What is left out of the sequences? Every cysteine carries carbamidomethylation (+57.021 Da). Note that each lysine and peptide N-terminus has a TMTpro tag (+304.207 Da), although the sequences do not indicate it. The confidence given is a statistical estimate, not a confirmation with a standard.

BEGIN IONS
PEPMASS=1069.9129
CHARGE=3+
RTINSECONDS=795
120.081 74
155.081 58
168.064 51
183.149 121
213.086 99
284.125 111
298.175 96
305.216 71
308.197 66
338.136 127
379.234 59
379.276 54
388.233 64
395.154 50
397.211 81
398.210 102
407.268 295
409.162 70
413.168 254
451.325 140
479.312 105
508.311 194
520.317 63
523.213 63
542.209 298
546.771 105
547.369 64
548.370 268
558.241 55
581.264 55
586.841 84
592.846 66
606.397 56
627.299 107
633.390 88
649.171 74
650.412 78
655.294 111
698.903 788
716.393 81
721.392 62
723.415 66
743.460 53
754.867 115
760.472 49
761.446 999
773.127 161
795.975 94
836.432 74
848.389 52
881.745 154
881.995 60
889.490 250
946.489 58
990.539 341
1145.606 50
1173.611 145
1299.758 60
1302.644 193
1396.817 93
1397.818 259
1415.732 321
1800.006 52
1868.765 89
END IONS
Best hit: GTGLQPGEEELPDIAPPLVTPDEPK (90%)
Modified residues: only the fixed ones
Calculated monoisotopic mass: 3206.7208 Da
Share of listed intensity explained: 64%
Bond coverage: 11 of 24
Precursor neutral mass: 3206.717 Da
Stretches of unproven order: G1-L4, P6-E9, P12-A15, P17-V19, P21-E23
Peaks accounted for: internal PG (155.081); internal PD (213.086); internal PGE (284.125); internal VTP (298.175); intact tag (305.216); internal PPL (308.197); internal IAPP (379.234); internal PDIA (397.211); internal PPLV (407.268); internal PGEE (413.168); y1 (451.325); internal PPLVT (508.311); internal PGEEE (542.209); y2 (548.370); y8-H2O^2 (592.846); b4 (633.390); internal PGEEEL (655.294); y10^2 (698.903); b5 (761.446); y5 (889.490); y6 (990.539); a9 (1145.606); b9 (1173.611); y9 (1299.758); b10 (1302.644); y10 (1396.817); b11 (1415.732)

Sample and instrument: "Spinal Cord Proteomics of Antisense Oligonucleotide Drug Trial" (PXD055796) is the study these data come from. Sample source (organism): Homo sapiens. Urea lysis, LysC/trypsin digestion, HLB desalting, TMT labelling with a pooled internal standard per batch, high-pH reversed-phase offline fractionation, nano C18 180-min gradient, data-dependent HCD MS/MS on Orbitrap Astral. Protease: trypsin. Peptides were fragmented with HCD and the spectra were recorded on Orbitrap Astral.